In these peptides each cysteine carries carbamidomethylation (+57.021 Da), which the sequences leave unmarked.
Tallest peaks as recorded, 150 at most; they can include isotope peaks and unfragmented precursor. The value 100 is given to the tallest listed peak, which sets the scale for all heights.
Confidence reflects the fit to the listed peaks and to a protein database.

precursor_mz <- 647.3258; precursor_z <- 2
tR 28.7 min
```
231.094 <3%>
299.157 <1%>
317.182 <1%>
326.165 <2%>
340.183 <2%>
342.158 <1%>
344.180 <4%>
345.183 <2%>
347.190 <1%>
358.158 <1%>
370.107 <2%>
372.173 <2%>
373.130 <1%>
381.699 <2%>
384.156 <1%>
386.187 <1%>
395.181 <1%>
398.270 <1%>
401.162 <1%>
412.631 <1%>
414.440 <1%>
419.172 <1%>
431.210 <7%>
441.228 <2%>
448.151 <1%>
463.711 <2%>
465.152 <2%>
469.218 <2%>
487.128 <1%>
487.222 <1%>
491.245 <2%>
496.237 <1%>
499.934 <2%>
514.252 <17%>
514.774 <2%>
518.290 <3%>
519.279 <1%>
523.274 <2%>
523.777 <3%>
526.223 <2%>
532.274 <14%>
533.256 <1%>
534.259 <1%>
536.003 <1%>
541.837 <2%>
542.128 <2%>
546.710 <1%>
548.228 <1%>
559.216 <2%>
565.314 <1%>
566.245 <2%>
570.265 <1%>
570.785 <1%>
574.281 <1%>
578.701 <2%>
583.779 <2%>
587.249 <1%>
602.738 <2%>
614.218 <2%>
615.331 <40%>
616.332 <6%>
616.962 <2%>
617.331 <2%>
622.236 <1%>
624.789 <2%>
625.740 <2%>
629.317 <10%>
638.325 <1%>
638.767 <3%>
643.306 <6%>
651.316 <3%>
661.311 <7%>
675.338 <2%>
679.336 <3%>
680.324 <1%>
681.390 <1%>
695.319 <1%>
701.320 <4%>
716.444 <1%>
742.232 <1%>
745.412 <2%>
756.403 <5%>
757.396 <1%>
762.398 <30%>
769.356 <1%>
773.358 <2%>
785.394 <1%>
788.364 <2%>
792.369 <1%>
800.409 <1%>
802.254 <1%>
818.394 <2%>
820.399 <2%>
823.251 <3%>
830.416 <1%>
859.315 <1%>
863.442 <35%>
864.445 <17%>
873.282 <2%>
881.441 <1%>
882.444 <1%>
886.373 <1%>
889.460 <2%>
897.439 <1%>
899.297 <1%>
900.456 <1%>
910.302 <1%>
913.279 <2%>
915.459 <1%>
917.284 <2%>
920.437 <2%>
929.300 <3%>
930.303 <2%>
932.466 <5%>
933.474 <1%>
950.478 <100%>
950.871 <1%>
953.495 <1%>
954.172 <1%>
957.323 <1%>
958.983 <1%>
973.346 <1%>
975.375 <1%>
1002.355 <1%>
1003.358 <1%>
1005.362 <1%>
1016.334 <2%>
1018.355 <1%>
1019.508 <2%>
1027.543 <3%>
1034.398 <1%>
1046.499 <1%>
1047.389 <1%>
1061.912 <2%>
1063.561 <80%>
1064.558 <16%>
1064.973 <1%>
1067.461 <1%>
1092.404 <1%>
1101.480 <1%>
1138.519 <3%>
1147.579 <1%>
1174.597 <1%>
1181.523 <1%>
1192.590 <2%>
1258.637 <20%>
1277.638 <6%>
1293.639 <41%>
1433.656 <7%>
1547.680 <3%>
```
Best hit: TELSTFPLEEK
Posterior probability: 0.99
Other candidates: n/a
Elemental formula: C58H92N12O21; Explained intensity: 58%; Organism: Periconia digitata
Ion assignments: 231.09 -> b2 | 326.17 -> b3-H2O | 340.18 -> int. PLE | 344.18 -> b3 | 372.17 -> int. LEE | 381.70 -> y6++ | 431.21 -> b4 | 514.25 -> b5-H2O | 523.27 -> y9-H2O++ | 523.78 -> y9-NH3++ | 615.33 -> y5 | 616.33 -> y5 13C | 617.33 -> y5 13C2 | 638.33 -> precursor-H2O++ | 661.31 -> b6-H2O | 762.40 -> y6 | 863.44 -> y7 | 864.45 -> y7 13C | 889.46 -> b8 | 932.47 -> y8-H2O | 933.47 -> y8-H2O 13C | 950.48 -> y8 | 1063.56 -> y9 | 1064.56 -> y9 13C | 1174.60 -> y10-H2O | 1192.59 -> y10

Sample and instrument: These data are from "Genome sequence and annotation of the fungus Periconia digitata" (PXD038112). The sample was obtained from Periconia digitata. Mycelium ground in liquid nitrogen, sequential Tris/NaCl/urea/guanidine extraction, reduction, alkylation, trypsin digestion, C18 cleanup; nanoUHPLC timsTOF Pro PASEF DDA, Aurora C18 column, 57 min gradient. Sample conditions: strain: Y3 (CNCM I-4278); material: mycelium. Proteolysis: trypsin. Acquired on timsTOF Pro.